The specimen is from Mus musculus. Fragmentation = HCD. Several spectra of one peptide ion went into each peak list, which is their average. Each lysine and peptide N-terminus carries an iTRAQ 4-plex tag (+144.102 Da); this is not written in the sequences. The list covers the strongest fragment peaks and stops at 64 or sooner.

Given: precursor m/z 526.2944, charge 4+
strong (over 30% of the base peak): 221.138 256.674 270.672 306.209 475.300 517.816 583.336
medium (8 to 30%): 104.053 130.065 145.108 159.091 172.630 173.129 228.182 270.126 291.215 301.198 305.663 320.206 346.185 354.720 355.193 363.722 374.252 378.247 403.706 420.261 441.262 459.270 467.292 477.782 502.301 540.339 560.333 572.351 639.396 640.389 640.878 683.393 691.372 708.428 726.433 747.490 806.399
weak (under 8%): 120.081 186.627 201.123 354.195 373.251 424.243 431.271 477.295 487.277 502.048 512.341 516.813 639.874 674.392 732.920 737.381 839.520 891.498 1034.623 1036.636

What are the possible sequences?
RAS[Phospho]VVSLMTWKPSK (prob. 99%)

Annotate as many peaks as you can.
104.053 -> Imm-M | 145.108 -> intact tag | 159.091 -> Imm-W | 173.129 -> int. SL-CO | 186.627 -> b2++ | 201.123 -> int. SL | 221.138 -> b3-H3PO4++ | 270.126 -> b3++ | 270.672 -> b4-H3PO4++ | 291.215 -> y1+ | 320.206 -> b5-H3PO4++ | 346.185 -> int. LMT | 363.722 -> b6-H3PO4++ | 374.252 -> y4++ | 378.247 -> y2+ | 403.706 -> b6-H2O++ | 420.261 -> b7-H3PO4++ | 467.292 -> y5++ | 475.300 -> y3+ | 517.816 -> y6++ | 540.339 -> b4-H3PO4+ | 560.333 -> int. TWK | 583.336 -> y7++ | 639.874 -> y8++ | 674.392 -> y9-H2O++ | 683.393 -> y9++ | 691.372 -> int. MTWK | 726.433 -> b6-H3PO4+ | 732.920 -> y10++ | 737.381 -> b5+ | 747.490 -> y4+ | 806.399 -> b6-H2O+ | 839.520 -> b7-H3PO4+ | 1034.623 -> y6+

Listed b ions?
b2, b3 and b5.

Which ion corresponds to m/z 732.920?
m/z 732.920 represents y10++, namely the last 10 residues (VSLMTWKPSK), charge 2+.